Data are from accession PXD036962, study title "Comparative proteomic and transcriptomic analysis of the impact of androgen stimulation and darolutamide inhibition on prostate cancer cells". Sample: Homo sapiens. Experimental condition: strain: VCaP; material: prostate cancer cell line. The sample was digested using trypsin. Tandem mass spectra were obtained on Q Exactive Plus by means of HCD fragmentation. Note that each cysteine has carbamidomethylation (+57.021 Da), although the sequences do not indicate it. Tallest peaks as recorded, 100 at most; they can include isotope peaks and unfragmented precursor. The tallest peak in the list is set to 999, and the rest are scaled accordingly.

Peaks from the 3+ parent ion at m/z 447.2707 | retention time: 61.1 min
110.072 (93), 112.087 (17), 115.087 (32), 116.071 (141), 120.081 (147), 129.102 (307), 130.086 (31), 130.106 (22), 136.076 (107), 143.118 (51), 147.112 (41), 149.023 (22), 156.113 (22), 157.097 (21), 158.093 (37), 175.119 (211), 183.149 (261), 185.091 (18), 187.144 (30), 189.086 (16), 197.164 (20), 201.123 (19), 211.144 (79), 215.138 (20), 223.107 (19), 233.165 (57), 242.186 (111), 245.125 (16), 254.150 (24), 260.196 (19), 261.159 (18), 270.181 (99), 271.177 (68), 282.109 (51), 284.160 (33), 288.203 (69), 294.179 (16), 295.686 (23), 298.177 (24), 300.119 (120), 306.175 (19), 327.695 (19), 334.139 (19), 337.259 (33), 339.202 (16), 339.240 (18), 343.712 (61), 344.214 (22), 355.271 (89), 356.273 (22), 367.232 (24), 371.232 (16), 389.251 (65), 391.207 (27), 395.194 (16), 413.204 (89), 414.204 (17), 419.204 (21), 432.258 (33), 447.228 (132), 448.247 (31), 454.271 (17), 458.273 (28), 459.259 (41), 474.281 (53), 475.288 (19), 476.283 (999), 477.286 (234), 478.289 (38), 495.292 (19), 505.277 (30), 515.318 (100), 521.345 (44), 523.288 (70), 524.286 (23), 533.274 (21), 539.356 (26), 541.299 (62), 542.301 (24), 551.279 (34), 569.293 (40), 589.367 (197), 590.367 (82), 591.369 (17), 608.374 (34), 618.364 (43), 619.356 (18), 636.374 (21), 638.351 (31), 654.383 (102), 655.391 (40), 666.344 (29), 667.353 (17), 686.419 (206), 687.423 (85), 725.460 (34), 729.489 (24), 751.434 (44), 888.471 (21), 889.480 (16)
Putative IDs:
1) IKLPSDPISTLR, confident
Mods: none
Chemical formula: C60H106N16O18
Precursor error: +2.4 ppm
Matched intensity: 64%
Cleavages seen: 10 of 11
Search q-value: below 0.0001
Protein: Sucrase-isomaltase, intestinal (SI, P14410)
Location: 1008-1019
Fragment ions: 476.28 -> y4; 183.15 -> LP-CO internal; 477.29 -> y4 isotope; 175.12 -> y1; 686.42 -> y6; 589.37 -> y5; 300.12 -> PSD internal; 242.19 -> b2; 654.38 -> b6; 270.18 -> b5++; 413.20 -> LPSD internal; 355.27 -> b3; 687.42 -> y6 isotope; 590.37 -> y5 isotope; 211.14 -> LP internal; 288.20 -> y2; 271.18 -> y2-NH3; 389.25 -> y3; 541.30 -> y10-NH3++; 343.71 -> y6++; 282.11 -> PSD-H2O internal; 751.43 -> b7; 521.35 -> b5-H2O; 459.26 -> y4-NH3; 655.39 -> b6 isotope; 478.29 -> y4 2nd isotope; 158.09 -> y1-NH3; 337.26 -> b3-H2O; 187.14 -> TL-CO internal; 458.27 -> y4-H2O; 539.36 -> b5; 298.18 -> LPS internal; 344.21 -> y6++ isotope; 356.27 -> b3 isotope; 888.47 -> y8; 636.37 -> b6-H2O; 157.10 -> PS-CO internal; 215.14 -> TL internal; 327.70 -> b6++; 201.12 -> IS internal; 185.09 -> PS internal; 339.24 -> KLP internal; 112.09 -> R-NH3 immonium; 414.20 -> LPSD internal isotope; 591.37 -> y5 2nd isotope; 189.09 -> ST internal; 889.48 -> y8 isotope